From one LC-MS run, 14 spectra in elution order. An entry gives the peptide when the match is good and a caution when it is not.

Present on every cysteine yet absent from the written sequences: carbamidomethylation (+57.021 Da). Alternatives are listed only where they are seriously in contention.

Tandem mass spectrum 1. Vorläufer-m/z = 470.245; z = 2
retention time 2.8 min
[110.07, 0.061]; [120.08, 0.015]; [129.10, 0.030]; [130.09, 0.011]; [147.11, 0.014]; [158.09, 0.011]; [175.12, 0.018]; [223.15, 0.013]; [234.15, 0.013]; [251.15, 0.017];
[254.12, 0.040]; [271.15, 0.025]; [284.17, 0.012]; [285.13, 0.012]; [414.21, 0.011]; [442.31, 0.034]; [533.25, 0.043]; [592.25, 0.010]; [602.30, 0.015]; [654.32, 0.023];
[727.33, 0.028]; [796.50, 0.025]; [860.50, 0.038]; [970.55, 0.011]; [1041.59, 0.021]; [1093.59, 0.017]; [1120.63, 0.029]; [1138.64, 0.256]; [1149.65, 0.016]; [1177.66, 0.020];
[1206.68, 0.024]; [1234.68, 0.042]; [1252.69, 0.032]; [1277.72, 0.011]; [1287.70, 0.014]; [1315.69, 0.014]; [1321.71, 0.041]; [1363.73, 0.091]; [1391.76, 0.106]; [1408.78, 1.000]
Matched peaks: -
Candidates: unassigned
Precursor neutral mass: 938.475 Da

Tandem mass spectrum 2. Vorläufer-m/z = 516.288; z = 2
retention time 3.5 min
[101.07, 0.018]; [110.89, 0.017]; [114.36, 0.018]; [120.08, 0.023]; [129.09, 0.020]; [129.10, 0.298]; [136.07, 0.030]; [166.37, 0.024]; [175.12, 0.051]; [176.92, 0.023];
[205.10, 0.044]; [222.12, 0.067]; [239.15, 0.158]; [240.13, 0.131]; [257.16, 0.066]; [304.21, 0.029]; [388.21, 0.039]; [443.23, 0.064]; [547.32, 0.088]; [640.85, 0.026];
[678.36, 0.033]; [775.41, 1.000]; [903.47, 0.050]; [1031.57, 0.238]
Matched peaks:
175.12	y1 +R
547.32	y5
678.36	y6 +M
775.41	y7 +P
388.21	y7 2+
903.47	y8 +Q
257.16	b2 +KQ
443.23	y8-H2O 2+
239.15	b2-H2O
240.13	b2-NH3
101.07	imm Q
Candidates:
- KQPMSATLR (confidence 90%)
Elemental formula: C43H78N14O13S
Bonds covered: 5 of 8
Precursor neutral mass: 1030.561 Da

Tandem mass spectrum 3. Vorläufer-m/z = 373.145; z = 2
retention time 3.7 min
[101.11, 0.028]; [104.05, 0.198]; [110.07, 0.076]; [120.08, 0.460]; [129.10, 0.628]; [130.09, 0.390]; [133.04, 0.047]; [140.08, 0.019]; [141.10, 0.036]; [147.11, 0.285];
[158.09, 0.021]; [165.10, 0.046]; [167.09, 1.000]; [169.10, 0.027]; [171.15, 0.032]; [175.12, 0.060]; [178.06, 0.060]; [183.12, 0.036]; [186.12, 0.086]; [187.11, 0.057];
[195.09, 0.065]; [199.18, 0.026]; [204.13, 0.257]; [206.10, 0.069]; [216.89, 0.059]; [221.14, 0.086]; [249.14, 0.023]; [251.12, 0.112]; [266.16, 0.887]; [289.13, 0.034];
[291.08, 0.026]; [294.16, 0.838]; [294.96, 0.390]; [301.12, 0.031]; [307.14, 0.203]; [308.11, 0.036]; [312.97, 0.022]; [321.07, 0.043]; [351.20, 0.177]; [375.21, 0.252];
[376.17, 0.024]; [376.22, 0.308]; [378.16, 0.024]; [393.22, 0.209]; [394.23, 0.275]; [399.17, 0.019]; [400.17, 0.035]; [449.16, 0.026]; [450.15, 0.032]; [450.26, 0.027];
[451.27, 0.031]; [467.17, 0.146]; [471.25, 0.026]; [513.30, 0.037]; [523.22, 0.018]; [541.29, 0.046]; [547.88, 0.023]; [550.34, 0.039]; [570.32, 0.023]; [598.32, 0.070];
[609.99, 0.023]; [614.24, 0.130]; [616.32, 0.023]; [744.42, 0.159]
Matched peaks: -
Candidates: no reliable match
Precursor neutral mass: 744.275 Da

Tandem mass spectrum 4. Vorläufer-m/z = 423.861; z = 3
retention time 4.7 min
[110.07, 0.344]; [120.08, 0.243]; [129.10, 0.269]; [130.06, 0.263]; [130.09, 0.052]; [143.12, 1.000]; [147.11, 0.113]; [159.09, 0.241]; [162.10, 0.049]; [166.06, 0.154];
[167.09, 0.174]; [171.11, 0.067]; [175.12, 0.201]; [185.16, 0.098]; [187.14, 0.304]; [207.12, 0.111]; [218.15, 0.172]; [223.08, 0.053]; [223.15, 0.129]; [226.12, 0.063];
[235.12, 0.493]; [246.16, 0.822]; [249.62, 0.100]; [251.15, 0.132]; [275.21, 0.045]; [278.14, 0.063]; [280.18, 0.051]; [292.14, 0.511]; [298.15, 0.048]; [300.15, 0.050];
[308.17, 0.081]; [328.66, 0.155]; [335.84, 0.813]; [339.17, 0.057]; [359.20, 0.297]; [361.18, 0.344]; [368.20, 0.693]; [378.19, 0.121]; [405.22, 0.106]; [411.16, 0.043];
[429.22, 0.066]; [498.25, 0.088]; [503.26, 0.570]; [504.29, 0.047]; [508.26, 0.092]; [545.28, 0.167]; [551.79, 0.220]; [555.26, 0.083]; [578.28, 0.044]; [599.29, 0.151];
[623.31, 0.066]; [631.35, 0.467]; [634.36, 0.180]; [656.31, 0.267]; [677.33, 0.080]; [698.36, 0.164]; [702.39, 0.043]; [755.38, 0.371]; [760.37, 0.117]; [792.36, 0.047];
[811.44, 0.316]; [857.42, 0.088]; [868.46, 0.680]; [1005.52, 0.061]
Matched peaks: -
Candidates: unknown
Precursor neutral mass: 1268.561 Da

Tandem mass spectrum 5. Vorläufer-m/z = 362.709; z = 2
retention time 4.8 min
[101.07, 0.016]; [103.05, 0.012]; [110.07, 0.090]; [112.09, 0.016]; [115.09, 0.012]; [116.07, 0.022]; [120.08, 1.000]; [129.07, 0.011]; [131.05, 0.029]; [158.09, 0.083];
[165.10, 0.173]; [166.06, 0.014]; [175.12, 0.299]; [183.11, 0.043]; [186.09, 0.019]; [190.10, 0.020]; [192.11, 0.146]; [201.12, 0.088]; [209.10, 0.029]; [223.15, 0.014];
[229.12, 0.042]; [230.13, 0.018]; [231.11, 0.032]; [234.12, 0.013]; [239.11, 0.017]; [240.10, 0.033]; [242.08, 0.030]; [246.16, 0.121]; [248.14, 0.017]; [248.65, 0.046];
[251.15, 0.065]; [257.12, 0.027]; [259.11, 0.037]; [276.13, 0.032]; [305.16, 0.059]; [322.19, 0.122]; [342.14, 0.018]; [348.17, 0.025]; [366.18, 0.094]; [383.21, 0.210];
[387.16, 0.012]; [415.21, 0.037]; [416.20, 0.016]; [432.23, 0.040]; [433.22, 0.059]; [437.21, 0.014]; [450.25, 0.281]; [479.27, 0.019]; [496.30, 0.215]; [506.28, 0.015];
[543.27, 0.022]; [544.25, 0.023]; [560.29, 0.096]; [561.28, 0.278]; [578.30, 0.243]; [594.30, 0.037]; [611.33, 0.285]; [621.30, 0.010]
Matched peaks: -
Candidates: unknown
Precursor neutral mass: 723.403 Da

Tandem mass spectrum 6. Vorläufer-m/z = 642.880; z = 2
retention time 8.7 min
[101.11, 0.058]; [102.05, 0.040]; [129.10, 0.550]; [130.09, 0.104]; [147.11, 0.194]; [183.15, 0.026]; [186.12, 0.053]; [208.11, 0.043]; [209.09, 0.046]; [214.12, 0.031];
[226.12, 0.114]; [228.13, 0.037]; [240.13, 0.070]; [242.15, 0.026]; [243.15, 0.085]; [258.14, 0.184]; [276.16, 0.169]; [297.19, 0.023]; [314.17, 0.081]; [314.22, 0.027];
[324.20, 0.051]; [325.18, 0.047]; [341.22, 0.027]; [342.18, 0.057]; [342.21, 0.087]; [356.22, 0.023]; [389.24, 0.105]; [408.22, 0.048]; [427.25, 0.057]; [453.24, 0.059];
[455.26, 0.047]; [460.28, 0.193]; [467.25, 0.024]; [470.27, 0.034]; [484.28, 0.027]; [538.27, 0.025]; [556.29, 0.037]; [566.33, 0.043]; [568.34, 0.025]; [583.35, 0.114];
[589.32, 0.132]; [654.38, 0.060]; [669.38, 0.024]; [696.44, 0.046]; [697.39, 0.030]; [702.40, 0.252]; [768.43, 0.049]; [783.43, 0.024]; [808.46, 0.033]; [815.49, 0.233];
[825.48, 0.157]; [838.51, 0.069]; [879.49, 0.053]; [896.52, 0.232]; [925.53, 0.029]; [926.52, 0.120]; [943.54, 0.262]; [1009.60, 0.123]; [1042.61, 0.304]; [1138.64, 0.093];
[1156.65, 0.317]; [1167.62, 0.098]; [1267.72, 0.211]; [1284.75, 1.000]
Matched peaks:
147.11	y1 +K
276.16	y2 +E
389.24	y3 +L
1156.65	y11
697.39	b7
768.43	b8 +A
896.52	b9 +K
1009.60	b10 +L
1138.64	b11 +E
129.10	y1-H2O
130.09	y1-NH3
258.14	y2-H2O
879.49	b9-NH3
101.11	a1
1284.75	parent
228.13	internal VGA
325.18	internal PVGA
102.05	imm E
Candidates:
- KVTDPVGAKLEK (confidence 30%)
- KVTDPVGALKEK (confidence 30%)
- NLIELAELELK (confidence 20%)
Precursor neutral mass: 1283.745 Da

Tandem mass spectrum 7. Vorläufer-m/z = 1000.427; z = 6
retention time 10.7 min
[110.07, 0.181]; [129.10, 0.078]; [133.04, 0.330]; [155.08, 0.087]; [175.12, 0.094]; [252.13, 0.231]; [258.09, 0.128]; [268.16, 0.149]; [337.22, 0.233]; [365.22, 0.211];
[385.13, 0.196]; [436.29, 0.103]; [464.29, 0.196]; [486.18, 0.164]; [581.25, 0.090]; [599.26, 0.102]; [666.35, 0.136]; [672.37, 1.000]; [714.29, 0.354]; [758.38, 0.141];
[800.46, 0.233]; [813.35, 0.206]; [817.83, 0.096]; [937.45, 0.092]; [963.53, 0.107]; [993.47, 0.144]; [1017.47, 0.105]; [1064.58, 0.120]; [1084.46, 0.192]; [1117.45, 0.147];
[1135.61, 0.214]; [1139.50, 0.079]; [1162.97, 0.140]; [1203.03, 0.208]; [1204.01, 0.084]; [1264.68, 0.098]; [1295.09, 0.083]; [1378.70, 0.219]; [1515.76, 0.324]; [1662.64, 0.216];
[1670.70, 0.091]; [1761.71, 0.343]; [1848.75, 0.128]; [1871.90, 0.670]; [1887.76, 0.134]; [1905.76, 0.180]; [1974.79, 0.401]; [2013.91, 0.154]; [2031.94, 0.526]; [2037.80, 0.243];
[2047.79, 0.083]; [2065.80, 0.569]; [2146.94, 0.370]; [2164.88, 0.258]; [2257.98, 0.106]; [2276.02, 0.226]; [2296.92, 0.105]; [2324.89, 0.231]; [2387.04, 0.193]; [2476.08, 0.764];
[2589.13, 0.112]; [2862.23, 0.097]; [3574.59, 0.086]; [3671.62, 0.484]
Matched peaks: -
Candidates: none found
Precursor neutral mass: 5996.518 Da

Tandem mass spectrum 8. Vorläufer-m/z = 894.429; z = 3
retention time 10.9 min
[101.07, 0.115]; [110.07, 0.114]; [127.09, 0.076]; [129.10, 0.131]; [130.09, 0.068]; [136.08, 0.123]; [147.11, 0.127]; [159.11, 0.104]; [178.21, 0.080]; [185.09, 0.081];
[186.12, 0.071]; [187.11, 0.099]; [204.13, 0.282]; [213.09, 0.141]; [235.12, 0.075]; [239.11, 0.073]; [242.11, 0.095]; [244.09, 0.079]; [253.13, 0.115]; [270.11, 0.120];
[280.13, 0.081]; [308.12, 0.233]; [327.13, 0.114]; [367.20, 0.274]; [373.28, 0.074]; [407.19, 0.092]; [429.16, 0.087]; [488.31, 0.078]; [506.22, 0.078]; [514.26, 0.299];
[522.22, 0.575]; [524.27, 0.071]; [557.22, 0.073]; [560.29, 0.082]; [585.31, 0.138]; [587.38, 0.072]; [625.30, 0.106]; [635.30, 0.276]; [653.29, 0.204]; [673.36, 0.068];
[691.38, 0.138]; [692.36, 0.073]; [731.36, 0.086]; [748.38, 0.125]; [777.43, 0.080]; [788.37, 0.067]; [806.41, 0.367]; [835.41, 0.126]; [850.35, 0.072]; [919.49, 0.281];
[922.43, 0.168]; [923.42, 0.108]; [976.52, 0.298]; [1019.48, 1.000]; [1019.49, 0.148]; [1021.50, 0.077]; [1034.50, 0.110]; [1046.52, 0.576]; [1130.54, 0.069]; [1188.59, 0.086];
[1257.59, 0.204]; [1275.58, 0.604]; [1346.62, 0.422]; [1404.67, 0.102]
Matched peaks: -
Candidates: not identified
Precursor neutral mass: 2680.265 Da

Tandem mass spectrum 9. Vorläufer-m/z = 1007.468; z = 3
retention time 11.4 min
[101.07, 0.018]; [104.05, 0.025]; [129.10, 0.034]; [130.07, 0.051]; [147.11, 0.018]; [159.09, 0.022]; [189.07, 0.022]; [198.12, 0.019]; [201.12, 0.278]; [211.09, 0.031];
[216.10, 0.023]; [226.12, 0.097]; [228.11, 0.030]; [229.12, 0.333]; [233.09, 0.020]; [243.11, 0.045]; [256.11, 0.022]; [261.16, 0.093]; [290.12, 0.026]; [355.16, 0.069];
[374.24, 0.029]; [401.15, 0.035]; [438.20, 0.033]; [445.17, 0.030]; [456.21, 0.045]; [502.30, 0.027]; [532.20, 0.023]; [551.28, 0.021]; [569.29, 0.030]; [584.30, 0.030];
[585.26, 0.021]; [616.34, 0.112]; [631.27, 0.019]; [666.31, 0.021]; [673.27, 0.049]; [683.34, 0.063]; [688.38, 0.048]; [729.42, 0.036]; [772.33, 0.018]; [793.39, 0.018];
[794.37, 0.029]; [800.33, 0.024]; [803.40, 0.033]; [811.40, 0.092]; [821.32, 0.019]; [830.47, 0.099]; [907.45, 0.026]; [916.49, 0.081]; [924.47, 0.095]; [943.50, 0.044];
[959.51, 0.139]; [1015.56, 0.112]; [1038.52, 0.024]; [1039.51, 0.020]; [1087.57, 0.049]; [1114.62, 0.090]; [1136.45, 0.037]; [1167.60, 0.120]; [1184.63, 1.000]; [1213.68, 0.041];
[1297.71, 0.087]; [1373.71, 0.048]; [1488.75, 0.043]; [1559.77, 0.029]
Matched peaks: -
Candidates: unidentified
Precursor neutral mass: 3019.382 Da

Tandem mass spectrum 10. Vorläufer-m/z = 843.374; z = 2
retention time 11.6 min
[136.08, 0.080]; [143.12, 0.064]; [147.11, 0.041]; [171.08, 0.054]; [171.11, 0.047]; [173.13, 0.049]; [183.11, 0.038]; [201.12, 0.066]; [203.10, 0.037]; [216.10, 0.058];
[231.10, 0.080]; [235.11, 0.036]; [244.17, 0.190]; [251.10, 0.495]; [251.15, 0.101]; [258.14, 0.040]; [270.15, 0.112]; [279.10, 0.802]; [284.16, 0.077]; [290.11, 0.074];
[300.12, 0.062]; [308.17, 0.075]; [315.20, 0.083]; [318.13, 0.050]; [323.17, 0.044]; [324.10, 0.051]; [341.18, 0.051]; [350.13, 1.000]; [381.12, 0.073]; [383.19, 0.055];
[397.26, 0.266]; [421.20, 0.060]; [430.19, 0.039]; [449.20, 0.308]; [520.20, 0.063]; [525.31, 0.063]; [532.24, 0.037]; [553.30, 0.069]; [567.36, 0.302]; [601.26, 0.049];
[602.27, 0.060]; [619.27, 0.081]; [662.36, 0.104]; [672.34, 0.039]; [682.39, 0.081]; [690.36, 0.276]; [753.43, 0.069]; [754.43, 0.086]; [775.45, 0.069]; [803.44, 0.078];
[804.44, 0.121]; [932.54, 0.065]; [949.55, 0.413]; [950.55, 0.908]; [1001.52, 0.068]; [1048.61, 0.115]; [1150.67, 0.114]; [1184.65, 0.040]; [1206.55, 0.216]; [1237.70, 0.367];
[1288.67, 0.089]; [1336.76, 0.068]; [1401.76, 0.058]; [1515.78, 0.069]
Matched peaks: -
Candidates: no confident match
Precursor neutral mass: 1684.733 Da

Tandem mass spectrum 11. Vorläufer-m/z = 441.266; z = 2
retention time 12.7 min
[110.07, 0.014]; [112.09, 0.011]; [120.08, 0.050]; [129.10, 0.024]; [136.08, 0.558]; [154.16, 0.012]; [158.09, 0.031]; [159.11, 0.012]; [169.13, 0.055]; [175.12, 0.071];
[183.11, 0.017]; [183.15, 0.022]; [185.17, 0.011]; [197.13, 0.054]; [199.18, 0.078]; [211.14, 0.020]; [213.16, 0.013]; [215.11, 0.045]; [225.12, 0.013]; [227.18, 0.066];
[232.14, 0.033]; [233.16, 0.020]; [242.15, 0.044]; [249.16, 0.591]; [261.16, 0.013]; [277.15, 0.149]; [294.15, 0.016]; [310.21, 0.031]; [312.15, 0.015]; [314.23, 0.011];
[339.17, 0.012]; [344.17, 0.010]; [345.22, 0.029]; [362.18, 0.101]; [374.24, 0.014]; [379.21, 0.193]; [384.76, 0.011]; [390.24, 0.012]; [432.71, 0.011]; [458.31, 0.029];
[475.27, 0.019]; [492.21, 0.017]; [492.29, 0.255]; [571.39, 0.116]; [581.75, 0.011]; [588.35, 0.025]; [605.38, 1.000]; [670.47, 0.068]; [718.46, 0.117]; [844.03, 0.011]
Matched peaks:
175.12	y1 +R
458.31	y4 +AVL
605.38	y5 +F
718.46	y6 +L
277.15	b2 +YL
158.09	y1-NH3
588.35	y5-NH3
249.16	a2
185.17	internal VL-CO
213.16	internal VL
233.16	internal LF-CO
261.16	internal LF
112.09	imm R-NH3
120.08	imm F
136.08	imm Y
Candidates:
- YLFAVLR (confidence 60%)
Precursor neutral mass: 880.517 Da

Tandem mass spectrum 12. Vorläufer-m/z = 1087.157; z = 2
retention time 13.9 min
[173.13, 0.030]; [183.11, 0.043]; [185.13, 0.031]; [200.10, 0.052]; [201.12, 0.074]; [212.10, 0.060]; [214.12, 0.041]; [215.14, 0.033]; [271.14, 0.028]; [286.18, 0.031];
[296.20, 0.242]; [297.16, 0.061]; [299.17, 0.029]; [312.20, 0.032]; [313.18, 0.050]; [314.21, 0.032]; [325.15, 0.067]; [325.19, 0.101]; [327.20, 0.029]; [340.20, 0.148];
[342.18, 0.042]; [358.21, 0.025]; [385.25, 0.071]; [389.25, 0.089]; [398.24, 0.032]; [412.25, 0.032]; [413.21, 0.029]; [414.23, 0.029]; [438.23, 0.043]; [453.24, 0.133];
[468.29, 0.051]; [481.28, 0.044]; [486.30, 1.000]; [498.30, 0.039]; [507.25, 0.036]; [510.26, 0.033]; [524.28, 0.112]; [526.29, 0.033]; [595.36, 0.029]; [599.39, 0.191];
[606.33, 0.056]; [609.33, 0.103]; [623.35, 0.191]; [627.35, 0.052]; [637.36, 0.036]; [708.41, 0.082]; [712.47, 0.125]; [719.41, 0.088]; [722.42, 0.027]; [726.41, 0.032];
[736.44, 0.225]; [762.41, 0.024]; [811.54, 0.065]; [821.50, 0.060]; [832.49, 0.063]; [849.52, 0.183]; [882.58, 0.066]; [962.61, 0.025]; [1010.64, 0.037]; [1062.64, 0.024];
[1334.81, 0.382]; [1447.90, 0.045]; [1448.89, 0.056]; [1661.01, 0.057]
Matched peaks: -
Candidates: none found
Precursor neutral mass: 2172.299 Da

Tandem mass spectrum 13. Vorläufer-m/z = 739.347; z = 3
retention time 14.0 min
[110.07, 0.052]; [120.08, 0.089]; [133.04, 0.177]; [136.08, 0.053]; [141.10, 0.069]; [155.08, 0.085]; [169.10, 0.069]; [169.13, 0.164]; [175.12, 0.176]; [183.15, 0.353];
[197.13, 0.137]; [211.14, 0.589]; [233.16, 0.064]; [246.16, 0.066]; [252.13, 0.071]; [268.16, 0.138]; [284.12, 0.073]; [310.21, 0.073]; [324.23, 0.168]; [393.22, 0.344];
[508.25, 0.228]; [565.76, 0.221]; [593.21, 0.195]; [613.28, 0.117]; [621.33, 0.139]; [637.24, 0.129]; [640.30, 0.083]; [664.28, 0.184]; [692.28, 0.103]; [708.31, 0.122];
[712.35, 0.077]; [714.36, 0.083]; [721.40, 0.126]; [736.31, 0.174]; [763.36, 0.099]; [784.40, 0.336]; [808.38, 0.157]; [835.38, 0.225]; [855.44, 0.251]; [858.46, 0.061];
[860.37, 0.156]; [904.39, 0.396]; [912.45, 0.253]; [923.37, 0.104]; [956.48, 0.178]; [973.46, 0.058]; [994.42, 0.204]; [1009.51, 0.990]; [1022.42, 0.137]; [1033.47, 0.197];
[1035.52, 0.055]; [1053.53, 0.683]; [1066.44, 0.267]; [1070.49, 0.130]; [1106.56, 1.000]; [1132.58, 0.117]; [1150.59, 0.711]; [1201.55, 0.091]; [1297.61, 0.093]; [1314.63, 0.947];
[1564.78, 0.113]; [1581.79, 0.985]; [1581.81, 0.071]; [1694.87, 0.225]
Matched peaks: -
Candidates: unassigned
Precursor neutral mass: 2215.019 Da

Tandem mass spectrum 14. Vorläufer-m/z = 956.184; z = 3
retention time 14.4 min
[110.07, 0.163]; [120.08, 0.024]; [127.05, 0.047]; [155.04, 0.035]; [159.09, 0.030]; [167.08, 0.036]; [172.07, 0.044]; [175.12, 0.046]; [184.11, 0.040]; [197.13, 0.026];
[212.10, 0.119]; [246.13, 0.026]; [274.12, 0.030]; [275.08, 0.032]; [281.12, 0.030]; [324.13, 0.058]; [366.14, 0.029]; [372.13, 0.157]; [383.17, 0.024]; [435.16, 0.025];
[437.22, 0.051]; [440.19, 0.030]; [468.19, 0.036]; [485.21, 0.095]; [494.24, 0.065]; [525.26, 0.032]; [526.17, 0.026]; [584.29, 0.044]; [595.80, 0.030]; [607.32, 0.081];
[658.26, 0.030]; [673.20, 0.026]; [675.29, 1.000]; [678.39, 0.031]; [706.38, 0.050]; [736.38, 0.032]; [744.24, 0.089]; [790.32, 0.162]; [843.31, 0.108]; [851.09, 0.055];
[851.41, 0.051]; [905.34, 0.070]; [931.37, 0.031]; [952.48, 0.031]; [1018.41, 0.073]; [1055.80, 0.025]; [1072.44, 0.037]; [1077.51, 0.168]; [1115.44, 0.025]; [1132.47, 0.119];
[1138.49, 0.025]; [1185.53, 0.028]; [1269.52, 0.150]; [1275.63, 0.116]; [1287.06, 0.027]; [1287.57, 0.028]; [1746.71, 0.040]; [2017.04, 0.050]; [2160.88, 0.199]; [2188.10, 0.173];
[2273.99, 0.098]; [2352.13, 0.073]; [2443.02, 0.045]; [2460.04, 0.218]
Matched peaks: -
Candidates: unknown
Precursor neutral mass: 2865.530 Da
A peptide near this m/z would explain some peaks: GNPNCLVGIGEHIWLGEIDENSFHNIDDPNCER/4 at m/z 955.93, with b2 172.07, y1 175.12, b4 383.17, y5 675.29, y6 790.32, y7 905.34, y9 1132.47, y10 1269.52, y14 1746.71, y18 2160.88, y19 2273.99, y20 2460.04

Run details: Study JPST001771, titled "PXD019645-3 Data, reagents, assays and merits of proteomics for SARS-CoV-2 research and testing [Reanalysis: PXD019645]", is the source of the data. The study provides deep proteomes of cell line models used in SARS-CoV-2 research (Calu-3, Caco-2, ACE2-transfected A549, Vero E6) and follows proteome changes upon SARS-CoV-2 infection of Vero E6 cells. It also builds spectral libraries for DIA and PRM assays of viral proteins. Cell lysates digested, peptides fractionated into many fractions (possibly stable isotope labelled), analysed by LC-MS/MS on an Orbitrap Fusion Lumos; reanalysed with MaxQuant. Sample details: material: cells. The protease here was trypsin. Recorded on Orbitrap Fusion Lumos.